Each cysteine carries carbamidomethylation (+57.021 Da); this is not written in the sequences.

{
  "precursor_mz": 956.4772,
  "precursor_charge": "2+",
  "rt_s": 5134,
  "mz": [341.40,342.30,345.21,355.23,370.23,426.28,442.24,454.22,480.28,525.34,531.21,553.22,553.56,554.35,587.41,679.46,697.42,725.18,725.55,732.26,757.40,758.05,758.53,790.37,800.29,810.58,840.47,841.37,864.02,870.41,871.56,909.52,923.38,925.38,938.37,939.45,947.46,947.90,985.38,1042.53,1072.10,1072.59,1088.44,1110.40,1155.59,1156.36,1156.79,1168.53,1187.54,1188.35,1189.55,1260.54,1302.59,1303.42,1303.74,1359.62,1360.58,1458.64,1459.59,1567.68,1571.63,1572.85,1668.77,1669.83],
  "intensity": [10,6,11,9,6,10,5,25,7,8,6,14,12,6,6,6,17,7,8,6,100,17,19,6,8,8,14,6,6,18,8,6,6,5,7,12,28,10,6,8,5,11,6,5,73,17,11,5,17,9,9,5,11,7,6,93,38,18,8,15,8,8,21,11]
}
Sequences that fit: {"VLQLVGDDSDLPEDATPK": "99%"}
PTMs: none | Molecular formula: C82H134N20O32 | Theoretical neutral mass: 1910.9473 Da | Precursor error: -3.9 ppm | Share of listed intensity explained: 71% | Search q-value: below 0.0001 | Taxon: Prymnesium parvum | Order not fixed by the main ion series: V1-Q3, P12-E13, D14-A15, P17-K18
Peaks accounted for: 345.21 -> y3 | 531.21 -> y5 | 757.40 -> y7 | 870.41 -> y8 | 985.38 -> y9 | 1072.59 -> y10 | 1187.54 -> y11 | 1302.59 -> y12 | 1359.62 -> y13 | 1458.64 -> y14 | 1571.63 -> y15 | 341.40 -> b3 | 454.22 -> b4 | 553.22 -> b5 | 725.55 -> b7 | 840.47 -> b8 | 1042.53 -> b10 | 1155.59 -> b11 | 1567.68 -> b15 | 1668.77 -> b16 | 909.52 -> b9-H2O | 426.28 -> a4 | 525.34 -> a5 | 697.42 -> a7 | 947.46 -> prec-H2O²⁺ | 841.37 -> b8 13C | 871.56 -> y8 13C | 1188.35 -> y11 13C | 1303.42 -> y12 13C | 1360.58 -> y13 13C | 1459.59 -> y14 13C | 1669.83 -> b16 13C

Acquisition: Sample from Prymnesium parvum. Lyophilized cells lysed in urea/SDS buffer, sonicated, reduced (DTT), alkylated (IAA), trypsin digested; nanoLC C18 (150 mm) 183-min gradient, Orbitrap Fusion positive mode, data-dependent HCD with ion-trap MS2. Sample conditions: strain: 12B1; material: lyophilized cell pellet; extract: tryptic peptides (urea/SDS lysate). Enzymatic digestion was performed using trypsin. The peptide ions were fragmented by CID; the mass spectrometer was Orbitrap Fusion. Fragment tolerance: 0.5 m/z.